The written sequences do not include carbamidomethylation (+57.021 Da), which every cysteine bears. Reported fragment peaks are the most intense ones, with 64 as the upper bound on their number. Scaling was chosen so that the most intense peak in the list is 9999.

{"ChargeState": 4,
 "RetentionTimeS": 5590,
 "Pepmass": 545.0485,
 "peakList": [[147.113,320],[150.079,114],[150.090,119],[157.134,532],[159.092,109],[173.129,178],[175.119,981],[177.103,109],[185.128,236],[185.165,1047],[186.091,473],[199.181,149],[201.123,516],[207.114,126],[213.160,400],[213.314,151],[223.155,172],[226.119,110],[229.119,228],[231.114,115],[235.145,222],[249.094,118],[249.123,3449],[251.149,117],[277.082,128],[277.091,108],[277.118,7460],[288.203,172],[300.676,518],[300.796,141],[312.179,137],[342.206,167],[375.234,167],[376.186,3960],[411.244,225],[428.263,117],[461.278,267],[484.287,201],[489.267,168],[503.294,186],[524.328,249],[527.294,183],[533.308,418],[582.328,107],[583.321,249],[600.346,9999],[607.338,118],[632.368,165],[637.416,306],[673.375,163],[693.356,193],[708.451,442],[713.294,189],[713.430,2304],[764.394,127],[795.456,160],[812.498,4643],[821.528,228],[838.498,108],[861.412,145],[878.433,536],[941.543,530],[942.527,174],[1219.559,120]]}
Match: ALEHHFGQEGLHLALLVHR
Reliability: 0.90
Next best: none
Molecular formula: C99H153N31O25 | Calculated monoisotopic mass: 2176.1654 Da | Species: Rattus norvegicus
Fragment ions: {"a2": 157.134, "y1": 175.119, "b2": 185.128, "b4 2+": 226.119, "y2": 312.179, "y3": 411.244, "y4": 524.328, "y5": 637.416, "y6": 708.451, "y14 2+": 795.456, "y7": 821.528}

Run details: Material from Rattus norvegicus was analysed. Experimental condition: strain: Sprague-Dawley; material: liver; treatment: disulfiram; dose: 100 mg/kg body weight; medium: standard diet; time: 12 weeks. Cleavage enzyme: trypsin. Mass spectrometer Q Exactive, fragmentation HCD.